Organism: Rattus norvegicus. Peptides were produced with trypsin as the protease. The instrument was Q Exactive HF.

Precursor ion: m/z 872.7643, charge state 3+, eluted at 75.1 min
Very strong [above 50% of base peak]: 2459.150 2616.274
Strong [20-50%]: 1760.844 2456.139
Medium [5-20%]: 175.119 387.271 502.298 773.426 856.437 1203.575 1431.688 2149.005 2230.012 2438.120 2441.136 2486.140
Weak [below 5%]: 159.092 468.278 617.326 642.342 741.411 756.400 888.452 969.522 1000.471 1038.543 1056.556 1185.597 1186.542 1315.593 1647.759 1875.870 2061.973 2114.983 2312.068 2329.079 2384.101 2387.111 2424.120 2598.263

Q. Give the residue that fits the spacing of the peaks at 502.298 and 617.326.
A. The spacing comes out at 115.028. That corresponds to aspartate (D), residue mass 115.027.

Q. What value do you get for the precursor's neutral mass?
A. 2615.271 Da, obtained as 3 × (m/z − 1.00728).

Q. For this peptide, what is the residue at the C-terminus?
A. Arginine [R].

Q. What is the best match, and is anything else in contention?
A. (+304.21)-YSSVDLSEVEWEDRDDVLR, probability 0.99

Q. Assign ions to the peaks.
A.
| m/z | ion |
|---|---|
| 159.09 | imm. W |
| 175.12 | y1+ |
| 387.27 | y3+ |
| 468.28 | b1+ |
| 502.30 | y4+ |
| 617.33 | y5+ |
| 642.34 | b3+ |
| 741.41 | b4+ |
| 756.40 | y6-NH3+ |
| 773.43 | y6+ |
| 856.44 | b5+ |
| 888.45 | y7+ |
| 969.52 | b6+ |
| 1038.54 | b7-H2O+ |
| 1056.56 | b7+ |
| 1185.60 | b8+ |
| 1186.54 | y9-NH3+ |
| 1203.58 | y9+ |
| 1315.59 | y10-NH3+ |
| 1431.69 | y11+ |
| 1647.76 | y13+ |
| 1760.84 | y14+ |
| 1875.87 | y15+ |
| 2061.97 | y17+ |
| 2114.98 | b15+ |
| 2149.01 | y18+ |
| 2230.01 | b16+ |
| 2312.07 | b17-NH3+ |
| 2329.08 | b17+ |
| 2616.27 | prec+ |

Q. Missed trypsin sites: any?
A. The enzyme failed to cut after R14, giving a count of 1.

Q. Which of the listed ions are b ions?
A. b1, b3, b4, b5, b6, b7, b8, b15, b16 and b17.

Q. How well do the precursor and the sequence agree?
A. Calculated m/z 872.7631 implies an error of +1.3 ppm.

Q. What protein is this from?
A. Voltage-dependent calcium channel subunit alpha-2/delta-3 (Cacna2d3, Q8CFG5), residues 548 to 566.